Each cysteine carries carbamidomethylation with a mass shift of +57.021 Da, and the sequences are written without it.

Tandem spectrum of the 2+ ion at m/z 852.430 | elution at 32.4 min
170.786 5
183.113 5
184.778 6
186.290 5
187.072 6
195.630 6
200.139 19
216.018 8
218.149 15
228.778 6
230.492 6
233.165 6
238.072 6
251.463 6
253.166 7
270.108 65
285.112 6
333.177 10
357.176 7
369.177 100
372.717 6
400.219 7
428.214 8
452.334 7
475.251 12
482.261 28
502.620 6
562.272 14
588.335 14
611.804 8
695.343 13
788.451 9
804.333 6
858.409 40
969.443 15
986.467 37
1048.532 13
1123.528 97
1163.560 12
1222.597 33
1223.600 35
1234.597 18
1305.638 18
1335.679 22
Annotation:
270.108 → b2
369.177 → b3
482.261 → b4
562.272 → y9++
611.804 → y10++
695.343 → y6
858.409 → y7
969.443 → y8-NH3
986.467 → y8
1048.532 → b9-H2O
1123.528 → y9
1222.597 → y10
1223.600 → y10 M+1
1335.679 → y11
Call: [Delta:H(2)C(2)]-ENVLVHQYGFQTSR, 90%
Modifications: an acetaldehyde adduct on the N-terminus | Theoretical neutral mass: 1702.8427 Da | Bond coverage: 7 of 13 | Source protein: Uncharacterized protein (Fjoh_2059, A5FI83) | Organism: Flavobacterium johnsoniae | Neutral mass: 1702.845 Da | Order not shown by the fragments: E1-N2, G9-R14

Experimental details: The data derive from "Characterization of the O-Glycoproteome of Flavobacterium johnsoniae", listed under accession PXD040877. organism=Flavobacterium johnsoniae UW101. For digestion, trypsin was used. Tandem mass spectra were obtained on Orbitrap Fusion Lumos.